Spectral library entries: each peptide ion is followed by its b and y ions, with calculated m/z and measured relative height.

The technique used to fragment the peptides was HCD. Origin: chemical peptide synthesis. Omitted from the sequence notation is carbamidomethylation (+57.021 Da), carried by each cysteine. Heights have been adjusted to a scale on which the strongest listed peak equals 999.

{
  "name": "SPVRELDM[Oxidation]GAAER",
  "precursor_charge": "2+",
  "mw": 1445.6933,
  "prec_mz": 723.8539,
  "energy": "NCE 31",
  "m_z": [175.119,185.092,284.160,304.162,375.199,440.262,501.240,503.257,536.758,569.304,582.277,631.812,650.293,680.338,682.388,765.320,797.415,878.404,944.451,1007.446,1072.509,1143.546,1272.589],
  "ab": [301,39,21,16,22,68,27,77,36,41,29,19,624,17,18,35,999,28,41,64,31,39,94],
  "label": ["y(1)","b(2)","b(3)","y(2)","y(3)","b(4)","b(9)²⁺","y(5)","b(10)²⁺","b(5)","y(10)²⁺","y(11)²⁺","y(6)","y(12)²⁺","b(6)","y(7)","b(7)","y(8)","b(8)","y(9)","b(10)","b(11)","b(12)"]
}

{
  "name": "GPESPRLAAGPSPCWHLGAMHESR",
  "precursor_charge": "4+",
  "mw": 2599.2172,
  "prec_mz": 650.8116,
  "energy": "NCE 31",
  "m_z": [155.081,175.119,262.151,284.124,371.156,391.194,404.719,440.238,450.721,468.749,494.224,517.275,519.251,528.253,555.586,560.791,574.593,605.298,612.291,624.305,624.310,692.306,730.330,740.832,744.030,773.041,784.348,787.352,808.431,816.055,832.875,861.385,879.468,896.904,900.436,936.490,1037.495],
  "ab": [646,168,268,225,124,77,107,58,54,118,268,49,268,150,276,53,192,66,190,55,55,142,121,997,754,987,340,699,174,999,279,241,258,115,413,386,116],
  "label": ["b(2)","y(1)","y(2)","b(3)","b(4)","y(3)","b(8)²⁺","b(9)²⁺","y(8)²⁺","b(10)²⁺","y(12)³⁺","b(11)²⁺","y(9)²⁺","y(4)","y(14)³⁺","b(12)²⁺","y(15)³⁺","b(17)³⁺","y(10)²⁺","b(18)³⁺","b(6)","y(11)²⁺","y(6)","y(12)²⁺","y(20)³⁺","y(21)³⁺","y(13)²⁺","y(7)","b(8)","y(22)³⁺","y(14)²⁺","y(15)²⁺","b(9)","y(16)²⁺","y(8)","b(10)","y(9)"]
}

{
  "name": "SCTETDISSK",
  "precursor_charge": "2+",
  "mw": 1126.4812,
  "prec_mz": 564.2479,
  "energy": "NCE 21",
  "m_z": [147.113,234.145,248.070,321.177,349.118,434.261,440.717,478.160,520.732,549.288,579.208,650.336,694.235,779.378,807.319,880.426,894.351],
  "ab": [11,49,664,120,91,54,10,58,120,51,26,163,30,228,60,999,11],
  "label": ["y(1)","y(2)","b(2)","y(3)","b(3)","y(4)","y(8)²⁺","b(4)","y(9)²⁺","y(5)","b(5)","y(6)","b(6)","y(7)","b(7)","y(8)","b(8)"]
}

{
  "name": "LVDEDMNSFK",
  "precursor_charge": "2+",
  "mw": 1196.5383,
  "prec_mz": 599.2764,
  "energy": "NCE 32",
  "m_z": [147.113,213.160,294.181,328.187,381.213,457.229,495.256,542.734,572.256,626.297,741.324,870.366,985.393,1084.462],
  "ab": [35,234,47,56,91,3,79,3,6,127,126,143,999,155],
  "label": ["y(1)","b(2)","y(2)","b(3)","y(3)","b(4)","y(4)","y(9)²⁺","b(5)","y(5)","y(6)","y(7)","y(8)","y(9)"]
}

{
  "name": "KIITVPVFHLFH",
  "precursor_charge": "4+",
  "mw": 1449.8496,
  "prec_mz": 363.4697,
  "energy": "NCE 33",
  "m_z": [156.077,242.186,277.148,299.497,303.145,350.682,355.270,400.216,416.229,448.742,456.318,498.277,553.288,555.386,700.357,799.425],
  "ab": [999,57,186,222,399,187,118,165,234,268,458,24,180,30,276,80],
  "label": ["y(1)","b(2)","y(4)²⁺","y(7)³⁺","y(2)","y(5)²⁺","b(3)","y(6)²⁺","y(3)","y(7)²⁺","b(4)","y(8)²⁺","y(4)","b(5)","y(5)","y(6)"]
}